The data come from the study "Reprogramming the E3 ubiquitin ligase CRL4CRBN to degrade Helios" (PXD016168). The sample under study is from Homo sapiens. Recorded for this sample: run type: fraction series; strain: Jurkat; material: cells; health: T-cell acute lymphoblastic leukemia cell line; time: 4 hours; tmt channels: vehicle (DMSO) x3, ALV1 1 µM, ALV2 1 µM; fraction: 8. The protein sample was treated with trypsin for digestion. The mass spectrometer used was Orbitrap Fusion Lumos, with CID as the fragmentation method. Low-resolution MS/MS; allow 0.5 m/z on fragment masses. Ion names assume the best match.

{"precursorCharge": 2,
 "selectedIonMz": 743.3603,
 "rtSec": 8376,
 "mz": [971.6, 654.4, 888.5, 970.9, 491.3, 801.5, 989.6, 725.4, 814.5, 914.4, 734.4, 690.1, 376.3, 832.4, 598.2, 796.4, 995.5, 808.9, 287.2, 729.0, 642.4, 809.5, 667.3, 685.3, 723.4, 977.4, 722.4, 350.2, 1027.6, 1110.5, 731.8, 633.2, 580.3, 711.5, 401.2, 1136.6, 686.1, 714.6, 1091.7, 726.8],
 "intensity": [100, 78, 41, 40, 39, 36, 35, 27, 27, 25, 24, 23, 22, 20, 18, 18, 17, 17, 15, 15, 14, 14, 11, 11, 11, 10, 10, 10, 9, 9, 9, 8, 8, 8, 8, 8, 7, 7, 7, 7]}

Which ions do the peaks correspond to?
376.3,y1
491.3,y2
654.4,y3
801.5,y4
888.5,y5
989.6,y6
1136.6,y7
642.4,y8(2+)
350.2,b3
598.2,b5
685.3,b6
832.4,b7
995.5,b8
1110.5,b9
580.3,b5-H2O
667.3,b6-H2O
814.5,b7-H2O
977.4,b8-H2O
734.4,precursor-H2O(2+)

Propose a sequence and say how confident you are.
{"SDFFTSFYDK(tmt)": "firm, 99%"}

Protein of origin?
Poly(A) polymerase alpha (PAPOLA, P51003), residues 127 to 136.